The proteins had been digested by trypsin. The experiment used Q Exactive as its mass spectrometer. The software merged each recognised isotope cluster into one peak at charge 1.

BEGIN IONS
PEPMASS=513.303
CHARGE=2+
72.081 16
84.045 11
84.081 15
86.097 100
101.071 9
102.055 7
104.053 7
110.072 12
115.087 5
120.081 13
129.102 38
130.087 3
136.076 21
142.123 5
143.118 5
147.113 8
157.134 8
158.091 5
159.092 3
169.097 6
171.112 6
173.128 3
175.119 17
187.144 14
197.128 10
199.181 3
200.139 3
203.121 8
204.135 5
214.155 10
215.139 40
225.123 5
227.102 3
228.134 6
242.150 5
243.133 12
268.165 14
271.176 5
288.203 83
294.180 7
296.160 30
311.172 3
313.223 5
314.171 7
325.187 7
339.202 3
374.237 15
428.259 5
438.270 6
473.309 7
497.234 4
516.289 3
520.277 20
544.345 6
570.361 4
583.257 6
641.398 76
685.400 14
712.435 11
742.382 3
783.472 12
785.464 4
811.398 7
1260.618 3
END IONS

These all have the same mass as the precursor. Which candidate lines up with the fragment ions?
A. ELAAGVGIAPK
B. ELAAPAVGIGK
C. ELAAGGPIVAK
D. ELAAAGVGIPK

ELAAPAVGIGK, candidate B.

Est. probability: 0.99
Marked peaks: imm. V (72.081) | imm. E-H2O (84.045) | imm. K-NH3 (84.081) | imm. L/I (86.097) | a1 (102.055) | y1-H2O (129.102) | y1-NH3 (130.087) | internal AV-CO (143.118) | y1 (147.113) | internal AP (169.097) | internal AV (171.112) | y2 (204.135) | a2 (215.139) | b2-H2O (225.123) | internal AVG (228.134) | b2 (243.133) | internal PAV (268.165) | b3-H2O (296.160) | internal AAPA (311.172) | b3 (314.171) | internal PAVG (325.187) | internal APAV (339.202) | y4 (374.237) | internal PAVGI (438.270) | y5 (473.309) | y6 (544.345) | y7 (641.398) | y8 (712.435) | y9 (783.472)